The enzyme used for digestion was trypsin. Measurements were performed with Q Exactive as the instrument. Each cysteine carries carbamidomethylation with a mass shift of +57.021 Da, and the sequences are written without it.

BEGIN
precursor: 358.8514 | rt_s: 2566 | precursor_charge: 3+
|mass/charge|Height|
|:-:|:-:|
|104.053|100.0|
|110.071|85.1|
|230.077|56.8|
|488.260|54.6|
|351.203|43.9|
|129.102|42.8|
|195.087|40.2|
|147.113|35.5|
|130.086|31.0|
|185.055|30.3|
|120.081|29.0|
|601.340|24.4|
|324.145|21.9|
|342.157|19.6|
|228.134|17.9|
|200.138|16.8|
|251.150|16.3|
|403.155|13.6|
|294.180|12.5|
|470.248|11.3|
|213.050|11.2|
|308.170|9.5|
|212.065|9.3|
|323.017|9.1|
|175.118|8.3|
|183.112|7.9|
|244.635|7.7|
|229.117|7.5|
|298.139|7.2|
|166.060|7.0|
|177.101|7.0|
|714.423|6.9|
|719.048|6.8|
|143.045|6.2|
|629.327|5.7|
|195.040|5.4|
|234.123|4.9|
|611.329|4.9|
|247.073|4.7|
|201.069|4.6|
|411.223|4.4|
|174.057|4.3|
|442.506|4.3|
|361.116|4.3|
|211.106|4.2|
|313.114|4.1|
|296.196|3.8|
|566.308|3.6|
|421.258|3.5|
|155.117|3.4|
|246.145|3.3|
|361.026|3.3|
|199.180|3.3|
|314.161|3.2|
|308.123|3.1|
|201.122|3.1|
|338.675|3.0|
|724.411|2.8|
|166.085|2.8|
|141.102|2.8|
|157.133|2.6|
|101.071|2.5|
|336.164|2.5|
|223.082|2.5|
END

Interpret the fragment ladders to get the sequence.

At charge 3+, a precursor m/z of 358.8514 gives a neutral mass of 1073.532 Da.

Stepping through the y ions from the C-terminus, beginning from water plus a proton (19.018):
y1 147.113: +128.095 = K
y2 294.180: +147.067 = F
y3 351.203: +57.023 = G
y4 488.260: +137.057 = H
y5 601.340: +113.080 = L/I
y6 714.423: +113.083 = L/I
Last y -> MH+ (whole peptide): 360.12 = a stretch of undetermined residues

b ladder as read from the N-terminus, with a proton (1.007) as the base:
b2 247.073: +246.066 = possibly D + M
b3 361.116: +114.043 = N

From these steps alone: {246.066}NLLHGFK. Read L as L or I.

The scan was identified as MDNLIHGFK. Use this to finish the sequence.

MD accounts for the 246.066 gap (calc. 246.067).
The peptide's calculated mass is 1073.533 Da.

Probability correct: 0.99
Fragment annotation:
immonium M: 104.053
immonium H: 110.071
immonium F: 120.081
y1-H2O: 129.102
y1-NH3: 130.086
y1: 147.113
int(HG): 195.087
int(NL-CO): 200.138
int(NL): 228.134
int(DN): 230.077
y4(2+): 244.635
b2: 247.073
int(IH): 251.150
y2: 294.180
int(IHG): 308.170
int(HGF): 342.157
y3: 351.203
b3: 361.116
int(LIHG): 421.258
y4-H2O: 470.248
y4: 488.260
y5: 601.340
y6: 714.423